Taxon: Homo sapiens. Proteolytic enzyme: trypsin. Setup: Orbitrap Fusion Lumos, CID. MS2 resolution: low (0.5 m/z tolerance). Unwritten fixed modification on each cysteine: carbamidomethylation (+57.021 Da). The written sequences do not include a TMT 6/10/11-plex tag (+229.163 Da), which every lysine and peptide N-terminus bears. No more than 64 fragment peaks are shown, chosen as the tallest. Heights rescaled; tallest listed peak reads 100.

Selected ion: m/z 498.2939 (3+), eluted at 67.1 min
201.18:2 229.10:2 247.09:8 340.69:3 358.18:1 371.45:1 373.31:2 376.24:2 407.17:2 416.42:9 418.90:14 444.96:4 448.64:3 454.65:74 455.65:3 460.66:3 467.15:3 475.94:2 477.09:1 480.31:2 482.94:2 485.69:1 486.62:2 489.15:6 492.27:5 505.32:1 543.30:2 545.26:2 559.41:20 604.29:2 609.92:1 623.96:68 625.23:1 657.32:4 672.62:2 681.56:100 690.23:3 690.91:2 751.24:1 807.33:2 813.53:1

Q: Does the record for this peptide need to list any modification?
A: Modifications to report: none.

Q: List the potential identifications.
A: LSLHRPALEDL
Certainty: near certain

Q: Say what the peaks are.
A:
mz,ion
681.56,b10^2
454.65,b10^3
623.96,b9^2
559.41,b8^2
418.90,b5^2
416.42,b9^3
247.09,y2
489.15,y4
492.27,prec-H2O^3
657.32,y6
340.69,b4^2
407.17,y7^2
543.30,b3
376.24,y3